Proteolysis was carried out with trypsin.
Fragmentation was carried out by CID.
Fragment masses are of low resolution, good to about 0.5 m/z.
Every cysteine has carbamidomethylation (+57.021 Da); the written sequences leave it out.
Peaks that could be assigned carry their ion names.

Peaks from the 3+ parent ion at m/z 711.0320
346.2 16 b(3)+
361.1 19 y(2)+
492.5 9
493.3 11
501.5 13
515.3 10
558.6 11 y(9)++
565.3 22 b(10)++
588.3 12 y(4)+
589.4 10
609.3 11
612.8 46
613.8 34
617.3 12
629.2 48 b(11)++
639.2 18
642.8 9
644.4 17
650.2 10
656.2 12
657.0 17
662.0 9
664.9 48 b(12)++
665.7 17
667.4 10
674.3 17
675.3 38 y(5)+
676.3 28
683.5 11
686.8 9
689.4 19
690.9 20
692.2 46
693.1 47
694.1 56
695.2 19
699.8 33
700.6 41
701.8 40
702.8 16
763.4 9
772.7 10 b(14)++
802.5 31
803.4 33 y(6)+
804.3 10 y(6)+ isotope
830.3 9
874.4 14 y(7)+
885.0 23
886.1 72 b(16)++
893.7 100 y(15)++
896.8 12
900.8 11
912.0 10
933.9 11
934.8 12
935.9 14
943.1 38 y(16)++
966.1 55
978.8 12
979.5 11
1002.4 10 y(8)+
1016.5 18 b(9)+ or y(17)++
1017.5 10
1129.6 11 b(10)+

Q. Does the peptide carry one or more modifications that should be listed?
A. The answer is no.

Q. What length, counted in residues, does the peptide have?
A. Residue count: 18.

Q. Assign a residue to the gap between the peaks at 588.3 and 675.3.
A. Difference 87.0, in line with serine (S) (residue mass 87.0).

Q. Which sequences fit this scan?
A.
  VFVPTDDELLQAQSNLWR, probability 99%